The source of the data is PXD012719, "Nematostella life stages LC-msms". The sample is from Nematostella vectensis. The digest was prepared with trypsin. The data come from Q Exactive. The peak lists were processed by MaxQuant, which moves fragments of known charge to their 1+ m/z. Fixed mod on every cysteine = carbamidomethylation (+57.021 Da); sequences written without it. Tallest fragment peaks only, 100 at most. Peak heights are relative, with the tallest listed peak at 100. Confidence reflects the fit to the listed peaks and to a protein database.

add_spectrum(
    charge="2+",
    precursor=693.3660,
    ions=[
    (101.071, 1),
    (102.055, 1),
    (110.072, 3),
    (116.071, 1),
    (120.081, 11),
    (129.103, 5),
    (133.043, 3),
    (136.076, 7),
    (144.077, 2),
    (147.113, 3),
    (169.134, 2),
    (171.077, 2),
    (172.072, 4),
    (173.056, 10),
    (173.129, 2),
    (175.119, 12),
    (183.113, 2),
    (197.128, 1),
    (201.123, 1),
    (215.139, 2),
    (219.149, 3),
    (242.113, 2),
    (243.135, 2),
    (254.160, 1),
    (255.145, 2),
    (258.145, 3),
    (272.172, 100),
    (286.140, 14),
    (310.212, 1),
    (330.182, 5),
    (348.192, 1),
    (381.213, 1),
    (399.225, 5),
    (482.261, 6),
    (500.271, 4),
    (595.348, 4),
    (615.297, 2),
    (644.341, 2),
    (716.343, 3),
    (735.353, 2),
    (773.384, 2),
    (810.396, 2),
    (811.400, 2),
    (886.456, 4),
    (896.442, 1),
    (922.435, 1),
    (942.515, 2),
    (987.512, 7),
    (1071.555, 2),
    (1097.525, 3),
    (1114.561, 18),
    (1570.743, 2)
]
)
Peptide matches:
#1 (carb)-ELLTLEEKDPR (prob. 90%)
Formula: C59H100N16O22
Mass error: -1.7 ppm
Matched intensity: 72%
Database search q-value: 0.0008
From protein: Small ribosomal subunit protein uS4 (NEMVEDRAFT_v1g237468, A7SS49)
Observed mass: 1384.717 Da
Ion assignments: y1 = 175.119, y2 = 272.172, y5 = 644.341, y6 = 773.384, y7 = 886.456, y8 = 987.512, b1 = 173.056, b2 = 286.140, b3 = 399.225, b4 = 500.271, b9 = 1114.561, y2-18 = 254.160, y2-17 = 255.145, b3-18 = 381.213, b4-18 = 482.261, b5-18 = 595.348, b9-17 = 1097.525, a2 = 258.145, int(LT-18) = 197.128, int(LT) = 215.139, int(LE) = 243.135, E immonium = 102.055